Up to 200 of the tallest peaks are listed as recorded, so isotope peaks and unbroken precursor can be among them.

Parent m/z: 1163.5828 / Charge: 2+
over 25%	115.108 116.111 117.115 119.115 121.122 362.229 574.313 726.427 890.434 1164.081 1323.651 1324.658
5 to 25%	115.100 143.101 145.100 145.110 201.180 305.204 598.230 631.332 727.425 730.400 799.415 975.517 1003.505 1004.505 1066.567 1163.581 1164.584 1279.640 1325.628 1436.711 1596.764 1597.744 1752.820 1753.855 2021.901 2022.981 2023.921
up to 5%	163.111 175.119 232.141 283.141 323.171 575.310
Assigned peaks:
* 175.119 = y1 +R
* 232.141 = y2 +G
* 726.427 = y7
* 1066.567 = y11
* 1323.651 = y13 +PC(+57.02)
* 1436.711 = y14 +I
* 1596.764 = y15 +C(+57.02)
* 1752.820 = y17 +GV
* 362.229 = b1 +(+304.21)-G
* 574.313 = b3 +PD
* 631.332 = b4 +G
* 730.400 = b5 +V
* 890.434 = b6 +C(+57.02)
* 1003.505 = b7 +I
* 975.517 = a7
* 1163.581 = precursor^2+
* 283.141 = int PGQ
* 598.230 = int PC(+57.02)GPGE
* 115.108 = reporter
* 116.111 = reporter
* 117.115 = reporter
* 119.115 = reporter
* 121.122 = reporter
* 727.425 = y7 isotope
* 1004.505 = b7 isotope
* 1164.081 = precursor^2+ isotope
* 1164.584 = precursor^2+ 2nd isotope
* 1324.658 = y13 isotope
Sequences that fit:
1. (+304.21)-GPDGVC(+57.02)IPC(+57.02)GPGEPGQLVGR 0.99
PTMs: an iTRAQ 8-plex tag on the N-terminus, carbamidomethylation on C6 and carbamidomethylation on C9 | Formula: C91[13C]7H160N29[15N]O31S2 | Monoisotopic mass: 2325.1512 Da | Matched intensity: 83% | Bond coverage: 10 of 19 | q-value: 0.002 | Protein's organism: Ctenopharyngodon idella | Residues whose order the peaks leave open: P2-D3, P8-C9, G10-E13, P14-V18

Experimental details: Digest: trypsin. Instrument | Q Exactive.